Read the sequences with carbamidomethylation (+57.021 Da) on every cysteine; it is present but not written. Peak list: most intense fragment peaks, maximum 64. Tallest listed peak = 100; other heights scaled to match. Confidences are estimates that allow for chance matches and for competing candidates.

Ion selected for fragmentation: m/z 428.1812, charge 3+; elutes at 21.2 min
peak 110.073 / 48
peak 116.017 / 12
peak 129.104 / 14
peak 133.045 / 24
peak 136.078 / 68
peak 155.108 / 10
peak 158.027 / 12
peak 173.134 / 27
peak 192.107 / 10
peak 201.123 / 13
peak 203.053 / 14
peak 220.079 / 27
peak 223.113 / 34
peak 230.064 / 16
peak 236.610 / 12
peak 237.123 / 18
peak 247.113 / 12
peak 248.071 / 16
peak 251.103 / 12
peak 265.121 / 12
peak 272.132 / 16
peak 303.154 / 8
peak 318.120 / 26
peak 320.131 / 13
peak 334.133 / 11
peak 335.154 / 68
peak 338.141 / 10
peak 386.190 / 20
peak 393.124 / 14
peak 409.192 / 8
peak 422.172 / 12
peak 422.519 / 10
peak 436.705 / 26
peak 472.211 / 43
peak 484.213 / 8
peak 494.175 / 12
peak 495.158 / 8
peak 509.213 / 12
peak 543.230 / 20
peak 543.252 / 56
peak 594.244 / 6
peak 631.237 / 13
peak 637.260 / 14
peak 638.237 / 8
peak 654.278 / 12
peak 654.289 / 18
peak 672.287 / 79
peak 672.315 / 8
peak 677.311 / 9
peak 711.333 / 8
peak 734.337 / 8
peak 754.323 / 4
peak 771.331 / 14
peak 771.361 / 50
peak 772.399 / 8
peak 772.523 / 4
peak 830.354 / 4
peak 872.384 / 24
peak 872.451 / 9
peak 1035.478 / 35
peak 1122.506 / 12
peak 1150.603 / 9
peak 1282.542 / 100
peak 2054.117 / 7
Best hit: CSYTVEAHCR
Conf.: 99%
Could also be: -
Mods: only the fixed ones
Calculated monoisotopic mass: 1281.5230 Da
Precursor error: -1.0 ppm
Backbone bonds with an ion: 8 of 9
Observed mass: 1281.522 Da
Order not shown by the fragments: C9-R10
Peak labels: 1282.542 -> parent, 672.287 -> y5, 335.154 -> y2, 136.078 -> Imm-Y, 543.252 -> y4, 771.361 -> y6, 110.073 -> Imm-H, 472.211 -> y3, 1035.478 -> y8, 220.079 -> a2, 318.120 -> y2-NH3, 436.705 -> y7^2, 133.045 -> a1, 386.190 -> y6^2, 237.123 -> internal-YT-CO, 230.064 -> b2-H2O, 248.071 -> b2, 272.132 -> y4^2, 393.124 -> b3-H2O, 201.123 -> internal-TV, 251.103 -> internal-SY, 494.175 -> b4-H2O, 1122.506 -> y9, 265.121 -> internal-YT, 236.610 -> y3^2, 422.172 -> parent-H2O^3, 654.278 -> y5-H2O, 754.323 -> y6-NH3

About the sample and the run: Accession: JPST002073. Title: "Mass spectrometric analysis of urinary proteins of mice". Material from Mus musculus was analysed. Recorded for this sample: material: urine. The peptides result from digestion with trypsin. What were the spectra measured on? TripleTOF 5600.